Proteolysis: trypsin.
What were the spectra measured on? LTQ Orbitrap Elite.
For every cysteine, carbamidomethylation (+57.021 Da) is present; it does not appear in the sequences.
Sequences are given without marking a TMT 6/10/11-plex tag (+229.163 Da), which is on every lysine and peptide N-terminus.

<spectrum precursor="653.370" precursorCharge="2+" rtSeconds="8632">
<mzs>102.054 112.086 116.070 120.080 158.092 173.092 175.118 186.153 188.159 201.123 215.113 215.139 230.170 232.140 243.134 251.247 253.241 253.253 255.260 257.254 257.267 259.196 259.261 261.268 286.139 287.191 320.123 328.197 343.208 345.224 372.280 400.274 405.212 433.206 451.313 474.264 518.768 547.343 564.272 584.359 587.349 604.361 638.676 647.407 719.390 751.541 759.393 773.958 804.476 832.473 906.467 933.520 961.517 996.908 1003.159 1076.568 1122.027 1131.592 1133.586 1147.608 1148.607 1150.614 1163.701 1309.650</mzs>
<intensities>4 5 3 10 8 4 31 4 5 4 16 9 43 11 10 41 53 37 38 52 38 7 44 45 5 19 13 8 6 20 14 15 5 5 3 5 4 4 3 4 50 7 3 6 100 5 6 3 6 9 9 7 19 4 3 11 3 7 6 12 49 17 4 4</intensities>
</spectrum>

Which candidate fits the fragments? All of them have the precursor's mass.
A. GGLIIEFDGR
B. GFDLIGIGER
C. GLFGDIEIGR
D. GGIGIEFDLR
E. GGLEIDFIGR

C - GLFGDIEIGR.

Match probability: 0.99
Peak assignments: y1 = 175.118; y2 = 232.140; y3 = 345.224; y4 = 474.264; y5 = 587.349; y7 = 759.393; y8 = 906.467; b1 = 287.191; b2 = 400.274; b3 = 547.343; b4 = 604.361; b5 = 719.390; b6 = 832.473; b7 = 961.517; y1-NH3 = 158.092; y2-NH3 = 215.113; y3-NH3 = 328.197; a1 = 259.196; a2 = 372.280; a6 = 804.476; a7 = 933.520; int. GDI = 286.139; int. FGD = 320.123; int. LFGD = 433.206; imm. E = 102.054; imm. R-NH3 = 112.086; imm. F = 120.080; whole tag = 230.170